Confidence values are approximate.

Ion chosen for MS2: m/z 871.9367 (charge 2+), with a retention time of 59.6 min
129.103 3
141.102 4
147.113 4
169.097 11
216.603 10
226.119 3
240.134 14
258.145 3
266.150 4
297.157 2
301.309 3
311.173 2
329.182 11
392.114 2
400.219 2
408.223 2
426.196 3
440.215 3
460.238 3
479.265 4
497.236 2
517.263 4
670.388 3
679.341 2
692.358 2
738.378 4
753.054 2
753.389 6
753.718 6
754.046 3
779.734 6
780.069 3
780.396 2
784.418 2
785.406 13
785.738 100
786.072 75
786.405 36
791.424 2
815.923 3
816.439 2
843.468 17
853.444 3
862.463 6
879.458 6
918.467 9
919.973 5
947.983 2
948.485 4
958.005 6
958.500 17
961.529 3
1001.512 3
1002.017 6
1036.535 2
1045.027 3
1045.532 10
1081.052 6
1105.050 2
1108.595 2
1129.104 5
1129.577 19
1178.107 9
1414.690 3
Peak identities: 141.102 = a2 | 169.097 = b2 | 240.134 = b3 | 311.173 = y4-H2O | 329.182 = y4 | 400.219 = y5 | 408.223 = b5 | 479.265 = b6 | 918.467 = b11 | 1414.690 = b16
Match: APAPAAPAAAEPQAEAPAAA
Certainty: likely
Alternatives: none

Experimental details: The biological material was derived from Mus musculus. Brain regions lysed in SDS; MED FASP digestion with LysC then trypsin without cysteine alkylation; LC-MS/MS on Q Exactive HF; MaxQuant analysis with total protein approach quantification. Sample conditions: strain: C57BL/10J; extract: SDS lysate, MED FASP LysC and trypsin digest. Peptides were produced with trypsin as the protease. Fragmentation: HCD; instrument: Q Exactive HF.